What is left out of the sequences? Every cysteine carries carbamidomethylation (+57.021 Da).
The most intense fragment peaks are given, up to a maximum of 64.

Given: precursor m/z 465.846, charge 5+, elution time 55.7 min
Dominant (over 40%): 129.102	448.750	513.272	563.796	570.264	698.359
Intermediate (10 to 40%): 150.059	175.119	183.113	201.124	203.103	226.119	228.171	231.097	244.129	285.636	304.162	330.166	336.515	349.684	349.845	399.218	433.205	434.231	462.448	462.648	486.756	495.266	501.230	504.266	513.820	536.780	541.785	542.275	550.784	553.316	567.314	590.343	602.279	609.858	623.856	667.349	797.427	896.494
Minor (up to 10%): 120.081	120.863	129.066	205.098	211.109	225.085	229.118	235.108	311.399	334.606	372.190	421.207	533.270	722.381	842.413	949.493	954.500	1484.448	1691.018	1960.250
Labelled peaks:
y1 175.119
y2 304.162
y3 433.205
y4 570.264
y4++ 285.636
y5 698.359
y5++ 349.684
y6 797.427
y6++ 399.218
y7 896.494
y7++ 448.750
y8++ 513.272
y9++ 563.796
b2 244.129
b3 372.190
b4 501.230
b5 602.279
b8++ 486.756
b9++ 550.784
b11+++ 434.231
y8-H2O++ 504.266
b2-H2O 226.119
b8-H2O 954.500
b9-NH3++ 542.275
int(VT-H2O) 183.113
int(VT) 201.124
int(ET-CO) 203.103
int(EV-H2O) 211.109
int(VK) 228.171
int(EV) 229.118
int(ET) 231.097
int(VTE) 330.166
Sequences that fit:
1. DKQETKIEQVTEVVKHEER (prob. 0.99)
Modifications: none
Chemical formula: C98H165N29O36
Theoretical neutral mass: 2324.1972 Da
Matched intensity: 65%
Bonds covered: 15 of 18
Species: Trichoplusia ni
Termini: one end was not made by the enzyme
Residues the ladder does not order: D1-K2, K6-E8

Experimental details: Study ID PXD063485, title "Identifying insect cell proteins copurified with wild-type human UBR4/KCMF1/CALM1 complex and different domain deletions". The sample was taken from Trichoplusia ni. Sample conditions: strain: High Five cells; material: purified recombinant human UBR4/KCMF1/CALM1 complex with copurified insect proteins; extract: HisTrap affinity and size-exclusion purification. Proteins were digested with Asp-N. Spectra were acquired by HCD fragmentation; the instrument was Orbitrap Exploris 480.